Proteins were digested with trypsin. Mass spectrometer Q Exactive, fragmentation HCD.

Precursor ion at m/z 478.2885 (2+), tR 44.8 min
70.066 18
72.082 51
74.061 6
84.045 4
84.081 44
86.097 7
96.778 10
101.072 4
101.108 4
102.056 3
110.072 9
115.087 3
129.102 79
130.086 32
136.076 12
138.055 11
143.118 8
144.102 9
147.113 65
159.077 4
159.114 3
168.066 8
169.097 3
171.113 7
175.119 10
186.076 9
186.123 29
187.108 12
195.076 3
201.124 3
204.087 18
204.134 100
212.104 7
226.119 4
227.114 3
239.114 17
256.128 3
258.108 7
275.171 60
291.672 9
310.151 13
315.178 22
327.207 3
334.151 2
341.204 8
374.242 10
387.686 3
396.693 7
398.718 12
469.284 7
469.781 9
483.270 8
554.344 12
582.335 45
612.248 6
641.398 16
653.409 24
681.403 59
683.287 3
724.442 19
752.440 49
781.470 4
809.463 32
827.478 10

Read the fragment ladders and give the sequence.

With m/z 478.2885 and charge 2+, the precursor has a neutral mass of 954.562 Da.

y series, read from the C-terminus, starting from water plus a proton (19.018):
y1 147.113: +128.095 = K
y2 204.134: +57.021 = G
y3 275.171: +71.037 = A
y4 374.242: +99.071 = V
y? 641.398: +267.156 = unidentified residues
Interval from the last y ion to the full peptide (MH+): 314.17 = maybe K + W; order not shown

b series, read from the N-terminus, starting from a proton (1.007):
b2 159.077: +158.070 = maybe A + S, or G + T; order not shown
b3 315.178: +156.101 = R
b5 483.270: +168.092 = maybe A + P; order not shown
b6 582.335: +99.065 = V
b7 681.403: +99.068 = V
b8 752.440: +71.037 = A
b9 809.463: +57.023 = G
The whole peptide (MH+ - H2O) lies 128.10 above the last b ion, matching K

Together the steps give (158.070 Da)R(168.092 Da)VVAGK, with each open stretch written as its mass.

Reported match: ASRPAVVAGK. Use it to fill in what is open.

158.070: AS, 158.069 by calculation
168.092: PA, 168.090 by calculation
Its calculated mass is 954.561 Da, and the precursor gives 954.562.

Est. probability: 0.99
Peak assignments:
147.113: y(1)
204.134: y(2)
275.171: y(3)
374.242: y(4)
641.398: y(7)
159.077: b(2)
315.178: b(3)
483.270: b(5)
582.335: b(6)
291.672: b(6)^2
681.403: b(7)
341.204: b(7)^2
752.440: b(8)
809.463: b(9)
129.102: y(1)-H2O
130.086: y(1)-NH3
186.123: y(2)-H2O
187.108: y(2)-NH3
554.344: a(6)
653.409: a(7)
724.442: a(8)
781.470: a(9)
469.284: precursor-H2O^2
143.118: int AV-CO
169.097: int PA
171.113: int AV
327.207: int VVAG
70.066: imm(P)
72.082: imm(V)
84.081: imm(K-NH3)
101.108: imm(K)